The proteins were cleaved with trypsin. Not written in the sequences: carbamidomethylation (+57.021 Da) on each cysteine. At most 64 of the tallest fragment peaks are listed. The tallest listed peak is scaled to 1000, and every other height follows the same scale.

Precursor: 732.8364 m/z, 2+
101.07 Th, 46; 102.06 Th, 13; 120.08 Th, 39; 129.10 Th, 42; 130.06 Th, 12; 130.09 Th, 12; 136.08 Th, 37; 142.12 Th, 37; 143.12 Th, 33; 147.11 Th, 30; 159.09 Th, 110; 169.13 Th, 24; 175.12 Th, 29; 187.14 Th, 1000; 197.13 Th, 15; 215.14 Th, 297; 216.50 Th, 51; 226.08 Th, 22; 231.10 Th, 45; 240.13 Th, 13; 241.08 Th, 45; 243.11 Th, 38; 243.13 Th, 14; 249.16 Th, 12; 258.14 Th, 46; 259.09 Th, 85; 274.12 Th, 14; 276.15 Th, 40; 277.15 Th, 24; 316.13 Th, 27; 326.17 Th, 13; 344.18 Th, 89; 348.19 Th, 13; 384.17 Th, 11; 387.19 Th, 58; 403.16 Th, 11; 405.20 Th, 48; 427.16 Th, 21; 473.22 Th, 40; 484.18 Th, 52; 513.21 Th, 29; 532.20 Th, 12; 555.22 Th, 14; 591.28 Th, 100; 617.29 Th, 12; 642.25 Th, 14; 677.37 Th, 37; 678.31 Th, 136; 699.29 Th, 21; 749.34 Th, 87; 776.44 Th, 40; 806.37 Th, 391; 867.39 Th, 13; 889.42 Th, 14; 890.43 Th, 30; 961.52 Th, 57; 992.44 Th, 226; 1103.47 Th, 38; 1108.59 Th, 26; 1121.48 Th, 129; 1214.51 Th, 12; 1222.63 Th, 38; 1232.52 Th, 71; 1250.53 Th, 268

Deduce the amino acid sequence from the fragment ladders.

The precursor is at m/z 732.8364, its charge is 2+, and its neutral mass is 1463.658 Da.

y series, read from the C-terminus, starting from water plus a proton (19.018):
y1 147.11: +128.09 = K
y2 276.15: +129.04 = E
y3 405.20: +129.05 = E
y4 591.28: +186.08 = W
y5 678.31: +87.03 = S
y6 749.34: +71.03 = A
y7 806.37: +57.03 = G
y8 992.44: +186.07 = W
y9 1121.48: +129.04 = possibly E
y10 1250.53: +129.05 = E
End of the y ladder to MH+: 214.14 = tentatively L/I + T, order unknown

b ladder, read from the N-terminal end, beginning with a proton (1.007):
b2 215.14: +214.13 = tentatively L/I + T, order unknown
b3 344.18: +129.04 = E
b4 473.22: +129.04 = possibly E

Result: [gap 214.13]E[gap 129.04]WGASWEEK, incomplete where a mass is shown.

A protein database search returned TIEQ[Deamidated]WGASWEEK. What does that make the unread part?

214.13: TI, 214.132 by calculation
129.04: Q[Deamidated], 129.043 by calculation
Total: 1463.657 Da calculated, 1463.658 Da from the precursor.

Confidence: near certain, 99%
Assigned peaks: 147.11 (y1+), 276.15 (y2+), 405.20 (y3+), 591.28 (y4+), 678.31 (y5+), 749.34 (y6+), 806.37 (y7+), 992.44 (y8+), 1121.48 (y9+), 1250.53 (y10+), 215.14 (b2+), 344.18 (b3+), 473.22 (b4+), 129.10 (y1-H2O+), 130.09 (y1-NH3+), 258.14 (y2-H2O+), 387.19 (y3-H2O+), 1103.47 (y9-H2O+), 1232.52 (y10-H2O+), 197.13 (b2-H2O+), 326.17 (b3-H2O+), 187.14 (a2+), 231.10 (internal-EQ[Deamidated]-CO), 241.08 (internal-EQ[Deamidated]-H2O), 243.13 (internal-IE), 259.09 (internal-EQ[Deamidated]), 274.12 (internal-SW), 316.13 (internal-Q[Deamidated]W), 403.16 (internal-SWE), 532.20 (internal-SWEE), 102.06 (immonium E), 159.09 (immonium W)